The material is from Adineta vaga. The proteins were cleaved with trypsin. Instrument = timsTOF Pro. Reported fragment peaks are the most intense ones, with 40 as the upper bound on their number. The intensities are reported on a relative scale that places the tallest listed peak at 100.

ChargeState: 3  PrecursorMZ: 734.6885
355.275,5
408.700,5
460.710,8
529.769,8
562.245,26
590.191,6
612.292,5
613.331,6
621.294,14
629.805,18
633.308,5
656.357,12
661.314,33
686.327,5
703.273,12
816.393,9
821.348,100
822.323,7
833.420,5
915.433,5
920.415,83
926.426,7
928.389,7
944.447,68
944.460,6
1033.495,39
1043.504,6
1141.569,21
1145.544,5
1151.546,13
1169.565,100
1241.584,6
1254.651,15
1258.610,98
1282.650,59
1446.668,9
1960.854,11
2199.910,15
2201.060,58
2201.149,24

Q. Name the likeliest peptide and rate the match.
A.
- LKIDGEC[Carbamidomethyl]QPQIVC[Carbamidomethyl]VNEDGK	0.99

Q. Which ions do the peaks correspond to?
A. 355.275 is b3+, 408.700 is b7++, 460.710 is y8++, 562.245 is y5+, 621.294 is y11-NH3++, 629.805 is y11++, 633.308 is b11-NH3++, 656.357 is b6+, 661.314 is y6+, 816.393 is b7+, 821.348 is y7+, 920.415 is y8+, 926.426 is b8-H2O+, 944.447 is b8+, 1033.495 is y9+, 1141.569 is a10+, 1151.546 is b10-H2O+, 1169.565 is b10+, 1241.584 is y11-NH3+, 1254.651 is a11+, 1258.610 is y11+, 1282.650 is b11+, 1960.854 is y17+

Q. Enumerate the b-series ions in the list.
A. b3, b6, b7, b8, b10 and b11.

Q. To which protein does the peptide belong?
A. K Homology domain-containing protein (EDS130_LOCUS21476, A0A814FEY1, Adineta ricciae), residues 131 to 149.